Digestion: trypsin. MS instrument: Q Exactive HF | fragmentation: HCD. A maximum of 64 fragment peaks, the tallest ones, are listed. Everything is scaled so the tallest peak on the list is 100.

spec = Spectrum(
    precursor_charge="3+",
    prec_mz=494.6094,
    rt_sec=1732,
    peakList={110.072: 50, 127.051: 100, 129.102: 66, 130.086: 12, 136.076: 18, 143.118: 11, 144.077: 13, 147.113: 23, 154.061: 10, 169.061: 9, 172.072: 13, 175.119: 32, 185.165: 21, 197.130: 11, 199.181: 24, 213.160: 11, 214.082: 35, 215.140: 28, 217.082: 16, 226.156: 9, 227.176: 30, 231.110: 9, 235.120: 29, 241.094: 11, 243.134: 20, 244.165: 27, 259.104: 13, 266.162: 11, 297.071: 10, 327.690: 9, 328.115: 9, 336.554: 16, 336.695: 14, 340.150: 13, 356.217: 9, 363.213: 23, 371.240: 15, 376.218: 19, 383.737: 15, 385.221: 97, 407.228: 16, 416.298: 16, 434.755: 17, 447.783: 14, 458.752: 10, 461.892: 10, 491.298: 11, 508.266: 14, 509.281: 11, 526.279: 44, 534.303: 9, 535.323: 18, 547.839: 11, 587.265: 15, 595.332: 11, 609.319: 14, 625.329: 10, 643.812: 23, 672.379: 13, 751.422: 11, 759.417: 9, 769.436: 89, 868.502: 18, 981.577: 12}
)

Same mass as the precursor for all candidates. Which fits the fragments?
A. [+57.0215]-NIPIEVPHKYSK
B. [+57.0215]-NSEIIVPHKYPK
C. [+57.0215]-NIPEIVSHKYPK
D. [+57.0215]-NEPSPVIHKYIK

Pick B, [+57.0215]-NSEIIVPHKYPK. The b and y ion matches total 3 for A, 15 for B, 8 for C and 2 for D.

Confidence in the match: strong, 90%
Peak labels:
m/z 385.221: y6++
m/z 769.436: y6
m/z 129.102: y1-H2O
m/z 110.072: imm. H
m/z 526.279: internal PHKY
m/z 244.165: y2
m/z 147.113: y1
m/z 363.213: internal PHK
m/z 136.076: imm. Y
m/z 535.323: y4
m/z 868.502: y7
m/z 434.755: y7++
m/z 407.228: y3
m/z 336.695: y5++
m/z 672.379: y5
m/z 144.077: a1
m/z 172.072: b1
m/z 259.104: b2
m/z 981.577: y8
m/z 130.086: y1-NH3
m/z 241.094: b2-H2O
m/z 491.298: y8++
m/z 547.839: y9++
m/z 356.217: internal EII
m/z 226.156: y2-H2O
m/z 231.110: a2